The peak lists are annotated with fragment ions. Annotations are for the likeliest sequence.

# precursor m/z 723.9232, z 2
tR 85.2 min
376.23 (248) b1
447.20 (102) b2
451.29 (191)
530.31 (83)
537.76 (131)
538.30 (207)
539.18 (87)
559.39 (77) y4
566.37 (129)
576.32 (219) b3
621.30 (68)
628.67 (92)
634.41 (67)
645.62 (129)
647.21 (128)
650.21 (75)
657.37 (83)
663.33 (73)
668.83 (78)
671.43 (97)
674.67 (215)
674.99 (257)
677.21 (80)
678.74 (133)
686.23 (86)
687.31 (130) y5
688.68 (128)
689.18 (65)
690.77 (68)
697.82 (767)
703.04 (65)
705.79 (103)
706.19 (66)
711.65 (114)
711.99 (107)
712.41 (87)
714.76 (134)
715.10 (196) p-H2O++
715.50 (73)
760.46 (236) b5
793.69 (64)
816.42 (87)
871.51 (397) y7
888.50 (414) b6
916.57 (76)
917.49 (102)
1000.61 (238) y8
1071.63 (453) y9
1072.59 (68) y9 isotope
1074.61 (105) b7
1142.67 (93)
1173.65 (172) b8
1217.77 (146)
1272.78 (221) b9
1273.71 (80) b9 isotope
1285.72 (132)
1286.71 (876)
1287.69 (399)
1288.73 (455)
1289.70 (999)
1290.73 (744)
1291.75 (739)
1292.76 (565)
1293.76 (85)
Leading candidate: (tmtpro)-AAEALQWVVR
Chance of being right: 99%
PTMs: a TMTpro tag on the N-terminus | Molecular formula: C60[13C]7H108N16[15N]2O17 | Cleavages seen: 8 of 9 | Measured neutral mass: 1445.832 Da | Residues the ladder does not order: A4-L5

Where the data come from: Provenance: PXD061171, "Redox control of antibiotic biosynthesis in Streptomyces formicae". Sample origin: Streptomyces formicae. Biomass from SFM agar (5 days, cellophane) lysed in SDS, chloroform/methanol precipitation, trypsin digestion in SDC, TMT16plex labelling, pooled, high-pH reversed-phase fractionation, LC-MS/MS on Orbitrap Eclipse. Sample details: material: whole-cell biomass; medium: SFM agar; time: 5 days growth. For digestion, trypsin was used. Precursors were fragmented using CID; instrument: Orbitrap Eclipse. Expect fragment mass errors of up to 0.5 m/z.